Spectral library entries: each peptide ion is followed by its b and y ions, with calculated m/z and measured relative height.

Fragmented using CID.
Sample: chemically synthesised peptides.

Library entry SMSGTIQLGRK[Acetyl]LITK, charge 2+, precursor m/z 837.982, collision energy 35
248.160 10 y2
361.245 13 y3
363.133 7 b4
429.282 1 y7++
464.181 3 b5
474.329 6 y4
485.824 5 y8++
516.269 8 b10++
549.853 1 y9++
577.265 2 b6
601.322 36 b11++
606.395 7 y10++
644.434 33 y5
656.919 8 y11++
657.864 15 b12++
685.430 15 y12++
705.324 12 b7
714.406 19 b13++
728.946 27 y13++
764.929 8 b14++
794.466 11 y14++
800.535 18 y6
818.408 3 b8
857.557 33 y7
875.429 3 b9
970.641 28 y8
1031.530 18 b10
1098.699 31 y9
1201.636 20 b11
1211.783 12 y10
1312.831 5 y11
1314.720 55 b12
1369.853 2 y12
1427.804 100 b13
1456.885 4 y13
1528.852 20 b14

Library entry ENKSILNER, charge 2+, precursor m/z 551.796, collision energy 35
175.119 21 y1
230.114 2 b4++
244.093 13 b2
266.148 1 y4++
286.656 2 b5++
304.162 23 y2
343.198 4 b6++
366.206 2 y6++
372.188 26 b3
400.219 5 b7++
418.204 68 y3
430.253 13 y7++
459.220 10 b4
464.740 8 b8++
487.275 69 y8++
531.289 100 y4
572.304 60 b5
644.373 31 y5
685.388 11 b6
731.405 90 y6
799.431 7 b7
859.500 15 y7
928.473 14 b8
973.543 12 y8

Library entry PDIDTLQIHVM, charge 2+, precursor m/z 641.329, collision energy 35
213.087 26 b2
249.127 5 y2
326.171 17 b3
386.186 29 y3
441.198 47 b4
478.747 4 y8++
499.270 25 y4
517.269 100 b9++
535.289 1 y9++
542.246 11 b5
566.803 68 b10++
592.803 3 y10++
627.328 41 y5
655.330 13 b6
740.412 31 y6
783.388 23 b7
841.460 43 y7
896.472 31 b8
956.487 53 y8
1033.531 18 b9
1069.571 38 y9
1132.600 2 b10
1184.598 13 y10

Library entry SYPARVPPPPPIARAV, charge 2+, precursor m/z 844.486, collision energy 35
410.756 2 y8++
434.737 2 b8++
459.282 2 y9++
483.264 4 b9++
507.808 4 y10++
531.790 3 b10++
575.294 34 b5
580.317 3 b11++
626.398 3 y6
635.393 2 y12++
670.912 2 y13++
672.377 2 b13++
674.362 19 b6
719.438 10 y14++
723.451 4 y7
750.428 31 b14++
771.415 8 b7
785.946 5 b15++
820.504 8 y8
868.468 3 b8
917.557 9 y9
965.520 5 b9
1014.609 100 y10
1062.573 2 b10
1113.678 23 y11
1272.710 3 b12
1343.747 2 b13

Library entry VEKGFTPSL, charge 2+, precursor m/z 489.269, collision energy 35
219.134 8 y2
229.118 19 b2
316.187 97 y3
357.213 4 b3
380.205 6 b7++
417.234 63 y4
423.721 27 b8++
561.303 61 b5
621.324 4 y6
662.351 100 b6
749.419 45 y7
759.404 4 b7
846.436 18 b8
878.462 7 y8

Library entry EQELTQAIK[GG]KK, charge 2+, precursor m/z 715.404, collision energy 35
258.108 7 b2
275.208 14 y2
351.237 1 y5++
387.151 10 b3
415.266 1 y6++
465.790 12 y7++
500.235 6 b4
517.346 72 y3
522.332 28 y8++
578.304 23 b9++
586.854 55 y9++
601.283 6 b5
630.430 51 y4
642.351 40 b10++
650.883 19 y10++
701.467 52 y5
729.341 2 b6
800.378 9 b7
829.525 41 y6
913.463 18 b8
930.573 100 y7
1043.657 36 y8
1155.600 11 b9
1172.700 28 y9
1283.695 12 b10

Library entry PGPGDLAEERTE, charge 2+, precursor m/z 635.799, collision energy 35
249.108 1 y2
309.156 5 b4
405.209 9 y3
424.183 40 b5
511.749 9 b10++
534.252 21 y4
537.267 3 b6
558.762 100 y10++
562.273 9 b11++
587.273 15 y11++
608.304 4 b7
663.294 18 y5
734.332 37 y6
737.346 7 b8
847.416 78 y7
866.389 4 b9
962.443 7 y8
1019.464 8 y9
1116.517 11 y10
1173.538 8 y11